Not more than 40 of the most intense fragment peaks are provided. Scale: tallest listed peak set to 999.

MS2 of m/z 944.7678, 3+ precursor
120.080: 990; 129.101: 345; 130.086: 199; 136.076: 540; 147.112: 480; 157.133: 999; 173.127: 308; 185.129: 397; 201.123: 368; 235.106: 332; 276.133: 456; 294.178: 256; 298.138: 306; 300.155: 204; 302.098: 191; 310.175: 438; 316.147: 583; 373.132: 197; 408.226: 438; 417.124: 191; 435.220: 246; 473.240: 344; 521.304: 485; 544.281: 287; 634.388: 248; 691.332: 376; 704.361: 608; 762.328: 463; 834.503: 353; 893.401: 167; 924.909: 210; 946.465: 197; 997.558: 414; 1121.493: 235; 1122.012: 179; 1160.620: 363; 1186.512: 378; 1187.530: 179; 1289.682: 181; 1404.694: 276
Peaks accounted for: y1 +K 147.112, y2 +Y 310.175, y3 +Y 473.240, y4 +A 544.281, y5 +F 691.332, y16²⁺ 924.909, y19²⁺ +FFV 1121.493, b2 +LS 201.123, b3 +D 316.147, y1-H2O 129.101, y1-NH3 130.086, b3-H2O 298.138, a2 173.127, F immonium 120.080, Y immonium 136.076
Candidates, best first: {"LSDFQFFVGEGM(+15.99)HDDSTLVFAYYK": 0.90}
Backbone bonds with an ion: 9 of 23 | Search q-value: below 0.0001 | Neutral mass: 2831.282 Da

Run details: Species sampled: Arabidopsis thaliana. Percoll-gradient nuclei isolation from seedlings; nuclear proteins stacked in SDS-PAGE gel, in-gel trypsin digestion; nanoAcquity nanoLC coupled to Q Exactive Plus, data-dependent acquisition, label-free XIC quantification (Proline). Experimental condition: strain: Col-0; material: seedling nuclei; time: 15-day-old seedlings; medium: MS medium with 1% sucrose; extract: nuclear protein extract. The protein sample was treated with trypsin for digestion. Note that the instrument was Q Exactive Plus.